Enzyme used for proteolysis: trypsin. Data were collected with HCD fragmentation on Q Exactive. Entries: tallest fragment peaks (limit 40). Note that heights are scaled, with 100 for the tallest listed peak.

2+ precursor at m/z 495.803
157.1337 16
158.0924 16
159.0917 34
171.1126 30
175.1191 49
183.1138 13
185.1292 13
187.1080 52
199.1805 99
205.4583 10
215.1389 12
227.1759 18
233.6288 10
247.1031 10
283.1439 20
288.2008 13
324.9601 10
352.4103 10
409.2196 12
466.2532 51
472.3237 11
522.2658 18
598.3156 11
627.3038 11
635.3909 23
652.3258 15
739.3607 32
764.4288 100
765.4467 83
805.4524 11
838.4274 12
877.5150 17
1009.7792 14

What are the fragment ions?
[(157.1337, "int. LA-CO"), (158.0924, "y1-NH3"), (175.1191, "y1"), (185.1292, "int. LA"), (199.1805, "a2"), (227.1759, "b2"), (288.2008, "y2"), (472.3237, "y4"), (635.3909, "y5"), (764.4288, "y6"), (877.5150, "y7")]

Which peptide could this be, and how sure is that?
{"IIEYLAIR": 0.99}

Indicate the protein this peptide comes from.
Lon protease (lon, O66605), residues 346 to 353.

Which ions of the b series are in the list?
b2.